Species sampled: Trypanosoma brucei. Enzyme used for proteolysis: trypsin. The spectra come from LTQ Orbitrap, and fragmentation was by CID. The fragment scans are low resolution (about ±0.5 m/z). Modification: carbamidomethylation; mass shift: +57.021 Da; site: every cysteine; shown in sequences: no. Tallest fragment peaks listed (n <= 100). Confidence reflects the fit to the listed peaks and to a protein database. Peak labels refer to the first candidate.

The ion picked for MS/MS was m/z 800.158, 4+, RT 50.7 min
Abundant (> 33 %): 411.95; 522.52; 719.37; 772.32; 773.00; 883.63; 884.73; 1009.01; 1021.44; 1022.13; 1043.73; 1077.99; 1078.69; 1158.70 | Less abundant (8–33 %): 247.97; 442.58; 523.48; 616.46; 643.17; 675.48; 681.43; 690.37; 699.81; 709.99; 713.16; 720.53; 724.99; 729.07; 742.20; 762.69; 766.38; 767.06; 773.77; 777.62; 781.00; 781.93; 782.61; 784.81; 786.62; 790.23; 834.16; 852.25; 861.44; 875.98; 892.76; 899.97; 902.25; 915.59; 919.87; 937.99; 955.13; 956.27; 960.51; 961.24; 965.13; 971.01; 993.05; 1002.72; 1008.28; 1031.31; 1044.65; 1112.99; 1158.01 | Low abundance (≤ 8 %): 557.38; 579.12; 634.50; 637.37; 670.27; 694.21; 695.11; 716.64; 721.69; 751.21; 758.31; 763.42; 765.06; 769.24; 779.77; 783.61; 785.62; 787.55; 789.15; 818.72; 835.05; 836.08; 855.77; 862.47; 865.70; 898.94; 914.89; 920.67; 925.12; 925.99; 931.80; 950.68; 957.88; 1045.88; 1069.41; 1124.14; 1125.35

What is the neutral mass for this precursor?
In daltons, 3196.603, from (m/z − 1.00728) × 4.

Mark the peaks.
y5 616.46
y7 786.62
y8 883.63
y9 1043.73
y9^2 522.52
y14^2 766.38
y19^2 1008.28
b4^2 247.97
b7 852.25
b14^2 784.81
b15^2 834.16
b18^2 993.05
b19^2 1021.44
b20^2 1077.99
b20^3 719.37
b21^2 1158.01
b26^3 937.99
b27^3 971.01
y9 M+1 1044.65

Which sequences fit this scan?
SRIHFNPTETTIGIVTCGGICPGLNDVIR - high, 99%

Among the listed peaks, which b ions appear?
b4, b7, b14, b15, b18, b19, b20, b21, b26 and b27.

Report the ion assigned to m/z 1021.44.
The peak at m/z 1021.44 is the ion b19^2, which here means the first 19 residues (SRIHFNPTETTIGIVTCGG), charge 2+.

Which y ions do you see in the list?
y5, y7, y8, y9, y14 and y19.